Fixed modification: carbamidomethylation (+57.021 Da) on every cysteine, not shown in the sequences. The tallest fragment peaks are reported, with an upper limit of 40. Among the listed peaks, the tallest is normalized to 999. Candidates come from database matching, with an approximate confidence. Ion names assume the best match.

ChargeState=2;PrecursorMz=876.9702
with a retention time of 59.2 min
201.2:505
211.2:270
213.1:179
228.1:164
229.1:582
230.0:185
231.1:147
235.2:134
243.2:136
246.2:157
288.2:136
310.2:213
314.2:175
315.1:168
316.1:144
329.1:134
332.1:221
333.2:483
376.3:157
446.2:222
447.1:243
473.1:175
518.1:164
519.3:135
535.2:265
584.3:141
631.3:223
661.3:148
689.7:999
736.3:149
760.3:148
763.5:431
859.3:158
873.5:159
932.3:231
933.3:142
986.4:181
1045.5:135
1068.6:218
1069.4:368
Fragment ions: 689.7: y11^2+ | 229.1: b2 | 201.2: a2 | 333.2: y2 | 446.2: y3 | 1068.6: y8 | 473.1: b4 | 584.3: y9^2+
Rank 1: DIFPLVHQELDIWK
Reliability: 99%
Mods: none | Theoretical neutral mass: 1751.9247 Da | Matched intensity: 36% | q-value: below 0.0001 | Organism: Bacillus subtilis | Residues whose order the peaks leave open: D1-I2, H7-D11, W13-K14

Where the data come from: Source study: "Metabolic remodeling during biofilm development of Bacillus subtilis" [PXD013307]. Sample organism: Bacillus subtilis subsp. subtilis NCIB 3610 = ATCC 6051 = DSM 10. Sample details: strain: NCIB 3610; material: pellicle biofilm cells; time: 28 h. Proteins were cut into peptides with trypsin. The peptide ions were fragmented by HCD. Expect fragment mass errors of up to 0.5 m/z.